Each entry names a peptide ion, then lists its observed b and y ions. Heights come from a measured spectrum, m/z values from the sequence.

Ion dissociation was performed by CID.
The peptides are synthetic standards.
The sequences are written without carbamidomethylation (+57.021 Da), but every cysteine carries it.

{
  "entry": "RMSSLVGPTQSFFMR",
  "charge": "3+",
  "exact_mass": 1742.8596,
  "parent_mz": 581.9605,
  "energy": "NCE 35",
  "peaks": [[175.119, 5, "y1"], [188.094, 1, "b3(2+)"], [227.118, 3, "y3(2+)"], [231.610, 1, "b4(2+)"], [288.149, 3, "b2"], [288.152, 3, "b5(2+)"], [300.652, 4, "y4(2+)"], [306.159, 5, "y2"], [337.686, 6, "b6(2+)"], [344.168, 1, "y5(2+)"], [366.197, 9, "b7(2+)"], [375.181, 1, "b3"], [408.197, 2, "y6(2+)"], [414.723, 4, "b8(2+)"], [453.228, 13, "y3"], [458.721, 4, "y7(2+)"], [462.213, 2, "b4"], [465.247, 6, "b9(2+)"], [507.247, 38, "y8(2+)"], [529.277, 17, "b10(2+)"], [535.758, 48, "y9(2+)"], [572.793, 100, "b11(2+)"], [575.297, 93, "b5"], [600.296, 11, "y4"], [646.327, 13, "b12(2+)"], [674.365, 54, "b6"], [685.350, 2, "y12(2+)"], [687.328, 16, "y5"], [719.861, 14, "b13(2+)"], [728.866, 11, "y13(2+)"], [731.387, 46, "b7"], [785.381, 12, "b14(2+)"], [794.387, 1, "y14(2+)"], [815.387, 8, "y6"], [916.435, 2, "y7"], [929.487, 3, "b9"], [1013.487, 5, "y8"], [1057.546, 1, "b10"], [1070.509, 5, "y9"]]
}

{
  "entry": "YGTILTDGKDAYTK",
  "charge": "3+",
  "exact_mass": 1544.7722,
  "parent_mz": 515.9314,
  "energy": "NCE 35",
  "peaks": [[147.113, 1, "y1"], [221.092, 9, "b2"], [248.160, 1, "y2"], [299.148, 1, "y5(2+)"], [322.140, 6, "b3"], [363.195, 1, "y6(2+)"], [391.706, 58, "y7(2+)"], [411.224, 1, "y3"], [435.224, 2, "b4"], [449.219, 6, "y8(2+)"], [475.253, 1, "b9(2+)"], [482.261, 4, "y4"], [499.743, 14, "y9(2+)"], [532.767, 1, "b10(2+)"], [548.308, 2, "b5"], [556.285, 100, "y10(2+)"], [568.285, 1, "b11(2+)"], [597.288, 5, "y5"], [612.827, 35, "y11(2+)"], [649.356, 1, "b6"], [649.817, 1, "b12(2+)"], [663.351, 79, "y12(2+)"], [691.862, 70, "y13(2+)"], [700.341, 4, "b13(2+)"], [725.383, 1, "y6"], [764.383, 3, "b7"], [782.404, 2, "y7"], [821.404, 1, "b8"], [897.431, 1, "y8"], [949.499, 1, "b9"], [998.479, 1, "y9"], [1111.563, 1, "y10"], [1135.563, 1, "b11"]]
}

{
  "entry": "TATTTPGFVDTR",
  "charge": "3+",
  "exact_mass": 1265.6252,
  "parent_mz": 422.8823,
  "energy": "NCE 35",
  "peaks": [[173.092, 12, "b2"], [175.119, 11, "y1"], [196.100, 1, "y3(2+)"], [245.635, 26, "y4(2+)"], [274.140, 6, "b3"], [276.167, 7, "y2"], [319.169, 22, "y5(2+)"], [347.680, 2, "y6(2+)"], [375.187, 52, "b4"], [391.194, 100, "y3"], [396.206, 71, "y7(2+)"], [446.730, 5, "y8(2+)"], [476.235, 18, "b5"], [490.262, 73, "y4"], [497.254, 3, "y9(2+)"], [547.777, 33, "y10(2+)"], [573.288, 2, "b6"], [583.296, 1, "y11(2+)"], [630.309, 37, "b7"], [637.330, 6, "y5"], [694.352, 7, "y6"], [777.378, 34, "b8"], [791.405, 3, "y7"], [876.446, 1, "b9"], [892.452, 1, "y8"]]
}